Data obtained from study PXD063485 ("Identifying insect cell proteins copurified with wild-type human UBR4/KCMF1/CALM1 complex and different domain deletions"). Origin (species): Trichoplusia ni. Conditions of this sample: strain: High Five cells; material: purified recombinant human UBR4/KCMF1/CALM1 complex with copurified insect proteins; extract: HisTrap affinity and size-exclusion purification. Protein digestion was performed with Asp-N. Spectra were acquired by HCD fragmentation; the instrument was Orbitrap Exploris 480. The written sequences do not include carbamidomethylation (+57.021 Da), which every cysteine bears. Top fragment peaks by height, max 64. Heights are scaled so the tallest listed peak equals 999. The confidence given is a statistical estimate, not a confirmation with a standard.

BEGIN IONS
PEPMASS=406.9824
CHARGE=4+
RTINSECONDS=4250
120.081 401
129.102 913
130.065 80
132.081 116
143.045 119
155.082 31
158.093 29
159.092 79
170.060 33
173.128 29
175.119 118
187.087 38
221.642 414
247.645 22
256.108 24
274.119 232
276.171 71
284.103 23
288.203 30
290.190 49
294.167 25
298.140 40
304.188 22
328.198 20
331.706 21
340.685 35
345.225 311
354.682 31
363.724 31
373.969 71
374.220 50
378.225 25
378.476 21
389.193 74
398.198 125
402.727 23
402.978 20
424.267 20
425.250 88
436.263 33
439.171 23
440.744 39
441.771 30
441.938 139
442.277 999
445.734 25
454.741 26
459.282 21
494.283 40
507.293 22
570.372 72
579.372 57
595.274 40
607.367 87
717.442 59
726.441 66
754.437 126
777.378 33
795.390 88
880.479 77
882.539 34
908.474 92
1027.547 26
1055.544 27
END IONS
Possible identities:
  DWHRISIFKPGLR (very strong)
Modifications: none
Chemical formula: C76H117N23O17
Monoisotopic mass: 1623.8998 Da
Precursor mass error: +0.4 ppm
Share of listed intensity explained: 66%
Protein: Single-stranded DNA-binding protein, mitochondrial (LOC113508427, A0A7E5X262)
Species: Trichoplusia ni
Peak identities: 120.08: F immonium, 155.08: int. PG, 158.09: y(1)-NH3, 159.09: W immonium, 175.12: y(1), 221.64: y(4)++, 274.12: a(2), 276.17: int. FK, 284.10: b(2)-H2O, 288.20: y(2), 294.17: int. HR, 298.14: b(4)++, 328.20: y(3)-NH3, 331.71: y(11)++++, 345.23: y(3), 354.68: b(5)++, 378.23: y(12)++++, 378.48: y(12)++++ isotope, 389.19: b(6)-H2O++, 398.20: b(6)++, 402.73: p-NH3++++, 402.98: p-NH3++++ isotope, 424.27: y(4)-H2O, 425.25: y(4)-NH3, 439.17: b(3), 441.94: y(11)+++, 442.28: y(4), 445.73: b(7)-H2O++, 454.74: b(7)++, 459.28: y(8)++, 494.28: int. HRIS, 570.37: y(5), 595.27: b(4), 717.44: y(6), 777.38: b(6)-H2O, 795.39: b(6), 880.48: a(7), 908.47: b(7), 1027.55: a(8), 1055.54: b(8)